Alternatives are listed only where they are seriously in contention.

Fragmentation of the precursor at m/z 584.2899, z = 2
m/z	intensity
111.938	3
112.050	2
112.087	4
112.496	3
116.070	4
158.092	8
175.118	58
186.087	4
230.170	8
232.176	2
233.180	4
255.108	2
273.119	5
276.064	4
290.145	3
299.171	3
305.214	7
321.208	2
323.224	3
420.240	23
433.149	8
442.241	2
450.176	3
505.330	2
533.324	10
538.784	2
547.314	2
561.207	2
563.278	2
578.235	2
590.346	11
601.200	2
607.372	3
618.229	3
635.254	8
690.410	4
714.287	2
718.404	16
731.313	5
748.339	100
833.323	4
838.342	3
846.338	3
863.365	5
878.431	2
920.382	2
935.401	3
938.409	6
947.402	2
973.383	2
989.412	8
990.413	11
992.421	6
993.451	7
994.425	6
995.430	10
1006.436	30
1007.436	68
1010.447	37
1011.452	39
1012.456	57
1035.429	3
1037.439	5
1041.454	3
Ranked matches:
1. [TMTpro]-DLGQC[Carbamidomethyl]DR, probability 99%
Monoisotopic mass: 1166.5675 Da | Explained intensity: 46% | Backbone bonds with an ion: 6 of 6 | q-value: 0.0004 | Protein's organism: Homo sapiens | Residues whose order the peaks leave open: none
Annotated peaks:
y6	748.339
y1	175.118
b1	420.240
b4	718.404
b3	590.346
b2	533.324
y3-NH3	433.149
y1-NH3	158.092
y5	635.254
b6	993.451
whole tag	305.214
y2-NH3	273.119
y6-NH3	731.313
imm(R-NH3)	112.087
a4	690.410
internal GQ	186.087
internal C[Carbamidomethyl]D	276.064
y2	290.145
y5-NH3	618.229
internal LGQ	299.171
y3	450.176
b5	878.431
y4-NH3	561.207
y4	578.235
a2	505.330

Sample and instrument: The biological material was derived from Homo sapiens. Proteins were digested with trypsin. Instrument and fragmentation method: Orbitrap Exploris 480, HCD.